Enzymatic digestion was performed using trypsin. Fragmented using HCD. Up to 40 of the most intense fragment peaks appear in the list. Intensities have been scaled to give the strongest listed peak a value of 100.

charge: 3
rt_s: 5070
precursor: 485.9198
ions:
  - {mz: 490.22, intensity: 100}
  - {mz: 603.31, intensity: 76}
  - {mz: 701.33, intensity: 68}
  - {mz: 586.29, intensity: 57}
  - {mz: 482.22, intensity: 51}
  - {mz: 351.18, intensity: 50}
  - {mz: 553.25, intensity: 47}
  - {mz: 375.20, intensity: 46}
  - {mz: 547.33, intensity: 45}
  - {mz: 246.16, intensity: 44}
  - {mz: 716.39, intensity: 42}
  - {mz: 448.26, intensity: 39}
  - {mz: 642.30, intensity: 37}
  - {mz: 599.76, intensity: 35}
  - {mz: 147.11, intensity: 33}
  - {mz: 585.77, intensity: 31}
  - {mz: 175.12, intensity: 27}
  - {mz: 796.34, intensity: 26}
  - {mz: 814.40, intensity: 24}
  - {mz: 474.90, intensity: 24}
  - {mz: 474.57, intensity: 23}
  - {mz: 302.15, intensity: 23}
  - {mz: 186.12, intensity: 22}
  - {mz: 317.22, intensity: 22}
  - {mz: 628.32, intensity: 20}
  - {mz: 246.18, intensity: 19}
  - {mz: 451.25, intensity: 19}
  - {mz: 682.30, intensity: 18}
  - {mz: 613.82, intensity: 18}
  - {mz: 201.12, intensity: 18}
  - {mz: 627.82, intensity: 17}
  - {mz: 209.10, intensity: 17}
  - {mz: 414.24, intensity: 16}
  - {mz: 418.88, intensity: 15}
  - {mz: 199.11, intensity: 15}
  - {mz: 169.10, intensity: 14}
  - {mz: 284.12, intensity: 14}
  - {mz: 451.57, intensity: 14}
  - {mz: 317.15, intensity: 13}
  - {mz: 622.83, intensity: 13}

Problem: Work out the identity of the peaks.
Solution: 147.11 = y1, 209.10 = b2, 246.18 = y2, 302.15 = int. VMA, 317.22 = y3, 351.18 = b4, 448.26 = y4, 482.22 = b5, 547.33 = y5, 553.25 = b6, 796.34 = b8

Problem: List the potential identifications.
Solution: HAAAMAENIVMAVK (confidence 0.99)

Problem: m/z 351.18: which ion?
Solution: The peak at m/z 351.18 is the ion b4, which here means the first 4 residues (HAAA), charge 1+.

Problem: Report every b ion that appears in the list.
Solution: b2, b4, b5, b6 and b8.